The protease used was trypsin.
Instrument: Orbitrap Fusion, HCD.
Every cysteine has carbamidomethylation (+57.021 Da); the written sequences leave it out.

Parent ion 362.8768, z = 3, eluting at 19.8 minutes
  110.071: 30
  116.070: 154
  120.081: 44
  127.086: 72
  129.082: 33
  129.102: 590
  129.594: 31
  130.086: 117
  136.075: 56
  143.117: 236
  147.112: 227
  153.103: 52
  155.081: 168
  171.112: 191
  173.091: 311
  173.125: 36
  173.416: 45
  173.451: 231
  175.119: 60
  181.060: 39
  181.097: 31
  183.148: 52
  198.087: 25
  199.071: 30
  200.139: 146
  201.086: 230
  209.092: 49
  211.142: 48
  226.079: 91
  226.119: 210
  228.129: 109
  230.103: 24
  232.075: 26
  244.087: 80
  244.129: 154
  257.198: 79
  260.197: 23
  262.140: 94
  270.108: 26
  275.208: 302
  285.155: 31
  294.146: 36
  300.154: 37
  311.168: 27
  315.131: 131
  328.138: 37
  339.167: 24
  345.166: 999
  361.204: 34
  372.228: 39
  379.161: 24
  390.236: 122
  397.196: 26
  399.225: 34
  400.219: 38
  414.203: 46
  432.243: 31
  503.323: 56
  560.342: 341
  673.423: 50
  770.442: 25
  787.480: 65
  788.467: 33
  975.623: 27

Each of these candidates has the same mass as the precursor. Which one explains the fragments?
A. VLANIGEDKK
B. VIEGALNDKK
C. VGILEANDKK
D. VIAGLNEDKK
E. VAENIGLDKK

E. Tally of matched b and y ions: 3 for A, 4 for B, 3 for C, 3 for D and 10 for E.

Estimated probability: 0.99
Assigned peaks:
ion	m/z
y1-H2O	129.102
y5	560.342
y2	275.208
a2	143.117
y1	147.112
b2	171.112
int. AEN	315.131
y3	390.236
y1-NH3	130.086
y2-H2O	257.198
y7	787.480
y4	503.323
b2-H2O	153.103
y6	673.423
b4	414.203
y3-H2O	372.228
b3	300.154
int. IGLD	399.225
y2-NH3++	129.594
int. NIG	285.155
y7-NH3	770.442